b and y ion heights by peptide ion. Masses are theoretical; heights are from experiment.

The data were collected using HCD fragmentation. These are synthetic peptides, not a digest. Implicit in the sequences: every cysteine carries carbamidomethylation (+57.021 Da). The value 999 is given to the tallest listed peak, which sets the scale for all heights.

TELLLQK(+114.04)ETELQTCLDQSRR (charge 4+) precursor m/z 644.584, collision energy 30
- 231.098: I = 999 "b2"
- 753.870: I = 759 "y12^2"
- 707.024: I = 679 "y16^3"
- 818.391: I = 639 "y13^2"
- 939.460: I = 579 "y14^2"
- 744.718: I = 440 "y17^3"
- 344.182: I = 430 "b3"
- 782.413: I = 420 "y18^3"
- 638.825: I = 400 "y10^2"
- 703.346: I = 310 "y11^2"
- 582.283: I = 260 "y9^2"
- 1003.490: I = 260 "y15^2"
- 1060.032: I = 230 "y16^2"
- 669.329: I = 220 "y15^3"
- 626.643: I = 200 "y14^3"
- 518.254: I = 180 "y8^2"
- 457.266: I = 130 "b4"
- 273.659: I = 110 "y4^2"
- 546.311: I = 80 "y4"
- 175.119: I = 50 "y1"
- 825.427: I = 50 "y19^3"
- 467.730: I = 40 "y7^2"
- 570.350: I = 40 "b5"
- 698.408: I = 30 "b6"
- 1116.574: I = 30 "y17^2"
- 426.219: I = 20 "y10^3"
- 821.438: I = 20 "b13^2"
- 331.172: I = 10 "y5^2"
- 387.714: I = 10 "y6^2"
- 661.338: I = 10 "y5"

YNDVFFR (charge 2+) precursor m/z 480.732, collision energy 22
- 683.351: I = 999 "y5"
- 469.256: I = 969 "y3"
- 278.114: I = 490 "b2"
- 797.394: I = 410 "y6"
- 393.140: I = 320 "b3"
- 568.324: I = 290 "y4"
- 322.187: I = 170 "y2"
- 175.119: I = 90 "y1"
- 492.209: I = 80 "b4"
- 399.201: I = 20 "y6^2"

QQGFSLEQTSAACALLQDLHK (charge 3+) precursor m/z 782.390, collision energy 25
- 942.978: I = 999 "y17^2"
- 842.920: I = 666 "y15^2"
- 1045.023: I = 666 "y19^2"
- 899.462: I = 444 "y16^2"
- 714.369: I = 278 "y13^2"
- 778.398: I = 278 "y14^2"
- 753.425: I = 222 "y6"
- 1097.577: I = 222 "y9"
- 640.341: I = 166 "y5"
- 866.509: I = 166 "y7"
- 1168.614: I = 166 "y10"
- 147.113: I = 111 "y1"
- 257.124: I = 111 "b2"
- 512.283: I = 111 "y4"
- 549.292: I = 111 "y9^2"
- 663.845: I = 111 "y12^2"
- 937.547: I = 111 "y8"
- 1016.512: I = 111 "y18^2"
- 584.811: I = 55 "y10^2"
- 1239.651: I = 55 "y11"
- 1326.683: I = 55 "y12"

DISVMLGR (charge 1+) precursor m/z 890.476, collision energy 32
- 775.449: I = 999 "y7"
- 175.119: I = 490 "y1"
- 415.219: I = 190 "b4"
- 546.259: I = 170 "b5"
- 316.150: I = 60 "b3"
- 659.343: I = 60 "b6"
- 229.118: I = 50 "b2"
- 345.224: I = 50 "y3"
- 476.265: I = 50 "y4"
- 575.333: I = 50 "y5"
- 662.365: I = 50 "y6"
- 232.140: I = 40 "y2"

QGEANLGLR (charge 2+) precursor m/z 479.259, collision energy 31
- 345.224: I = 999 "y3"
- 572.352: I = 759 "y5"
- 458.309: I = 699 "y4"
- 643.389: I = 679 "y6"
- 772.431: I = 410 "y7"
- 829.453: I = 370 "y8"
- 175.119: I = 320 "y1"
- 288.203: I = 160 "y2"
- 186.087: I = 150 "b2"
- 315.130: I = 110 "b3"
- 783.400: I = 10 "b8"

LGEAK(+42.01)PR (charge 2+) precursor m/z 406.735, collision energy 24
- 699.378: I = 999 "y6"
- 513.314: I = 410 "y4"
- 642.357: I = 350 "y5"
- 272.172: I = 290 "y2"
- 171.113: I = 230 "b2"
- 442.277: I = 160 "y3"
- 300.155: I = 90 "b3"
- 371.193: I = 40 "b4"
- 321.682: I = 30 "y5^2"
- 350.193: I = 30 "y6^2"
- 175.119: I = 20 "y1"
- 257.161: I = 20 "y4^2"
- 541.298: I = 20 "b5"